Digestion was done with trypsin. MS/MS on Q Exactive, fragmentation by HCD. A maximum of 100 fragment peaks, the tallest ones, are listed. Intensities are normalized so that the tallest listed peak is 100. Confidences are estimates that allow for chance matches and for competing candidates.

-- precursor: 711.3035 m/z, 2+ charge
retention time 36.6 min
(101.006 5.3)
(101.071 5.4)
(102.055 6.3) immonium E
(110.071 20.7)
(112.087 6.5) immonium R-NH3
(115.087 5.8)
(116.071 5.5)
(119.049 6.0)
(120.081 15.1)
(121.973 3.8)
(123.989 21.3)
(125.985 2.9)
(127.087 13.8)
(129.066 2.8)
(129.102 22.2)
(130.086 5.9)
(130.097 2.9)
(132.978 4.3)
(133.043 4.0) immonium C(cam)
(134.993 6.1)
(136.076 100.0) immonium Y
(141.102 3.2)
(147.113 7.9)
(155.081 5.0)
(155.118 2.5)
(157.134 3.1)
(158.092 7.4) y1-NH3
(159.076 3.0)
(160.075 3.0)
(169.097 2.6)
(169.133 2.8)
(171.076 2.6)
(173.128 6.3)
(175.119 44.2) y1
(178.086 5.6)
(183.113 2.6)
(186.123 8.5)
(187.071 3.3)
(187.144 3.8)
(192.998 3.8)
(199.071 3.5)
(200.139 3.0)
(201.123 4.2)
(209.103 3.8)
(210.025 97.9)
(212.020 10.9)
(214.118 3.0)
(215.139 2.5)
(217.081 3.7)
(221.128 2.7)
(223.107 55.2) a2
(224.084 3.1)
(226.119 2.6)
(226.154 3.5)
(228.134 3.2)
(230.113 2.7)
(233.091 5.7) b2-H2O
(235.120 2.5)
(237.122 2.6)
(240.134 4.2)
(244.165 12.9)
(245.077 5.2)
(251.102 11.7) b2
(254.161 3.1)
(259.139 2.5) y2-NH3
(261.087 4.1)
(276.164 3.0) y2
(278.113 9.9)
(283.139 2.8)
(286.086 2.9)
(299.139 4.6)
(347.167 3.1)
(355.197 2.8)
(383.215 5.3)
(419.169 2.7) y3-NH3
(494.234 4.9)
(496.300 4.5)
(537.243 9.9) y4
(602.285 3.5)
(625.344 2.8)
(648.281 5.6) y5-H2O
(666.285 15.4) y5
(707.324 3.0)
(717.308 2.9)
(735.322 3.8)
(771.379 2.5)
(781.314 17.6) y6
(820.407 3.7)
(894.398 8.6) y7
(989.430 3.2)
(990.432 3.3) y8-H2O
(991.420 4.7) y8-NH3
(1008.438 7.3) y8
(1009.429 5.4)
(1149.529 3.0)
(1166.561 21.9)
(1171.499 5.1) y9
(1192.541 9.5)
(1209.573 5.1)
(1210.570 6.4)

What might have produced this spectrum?
SYYNLDETC[+57.0215]TR [0.99]

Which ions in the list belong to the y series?
y1, y2, y4, y5, y6, y7, y8 and y9.

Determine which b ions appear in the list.
b2.

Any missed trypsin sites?
Zero missed sites.